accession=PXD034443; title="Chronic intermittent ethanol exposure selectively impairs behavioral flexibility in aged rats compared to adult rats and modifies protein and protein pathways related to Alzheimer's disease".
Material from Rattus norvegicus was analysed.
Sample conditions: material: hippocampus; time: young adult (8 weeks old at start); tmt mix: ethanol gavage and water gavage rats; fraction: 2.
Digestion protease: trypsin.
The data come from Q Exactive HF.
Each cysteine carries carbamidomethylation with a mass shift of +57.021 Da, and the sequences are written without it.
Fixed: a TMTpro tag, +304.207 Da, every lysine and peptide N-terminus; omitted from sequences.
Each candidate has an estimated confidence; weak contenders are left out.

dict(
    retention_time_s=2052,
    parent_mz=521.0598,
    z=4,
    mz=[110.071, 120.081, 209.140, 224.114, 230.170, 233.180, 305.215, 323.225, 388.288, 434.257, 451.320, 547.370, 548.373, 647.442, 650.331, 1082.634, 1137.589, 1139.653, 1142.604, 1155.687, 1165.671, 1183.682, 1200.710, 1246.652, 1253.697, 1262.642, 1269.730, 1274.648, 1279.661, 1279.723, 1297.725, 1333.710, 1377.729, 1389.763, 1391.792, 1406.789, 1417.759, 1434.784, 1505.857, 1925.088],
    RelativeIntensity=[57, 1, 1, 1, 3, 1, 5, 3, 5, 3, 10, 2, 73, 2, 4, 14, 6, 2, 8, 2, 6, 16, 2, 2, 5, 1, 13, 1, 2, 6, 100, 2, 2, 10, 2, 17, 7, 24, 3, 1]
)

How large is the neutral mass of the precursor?
2080.210 Da, i.e. (m/z − 1.00728) × 4.

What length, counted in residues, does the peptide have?
Number of residues: 10.

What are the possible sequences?
ETDKTNHVPK (confidence 0.99)

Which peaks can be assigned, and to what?
110.07 (immonium H); 305.22 (cleaved tag); 434.26 (b1); 451.32 (y1); 548.37 (y2); 647.44 (y3); 650.33 (b3); 1082.63 (b4); 1155.69 (a5); 1165.67 (b5-H2O); 1183.68 (b5); 1269.73 (a6); 1279.72 (b6-H2O); 1297.73 (b6); 1406.79 (a7); 1417.76 (b7-NH3); 1434.78 (b7)

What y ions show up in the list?
y1, y2 and y3.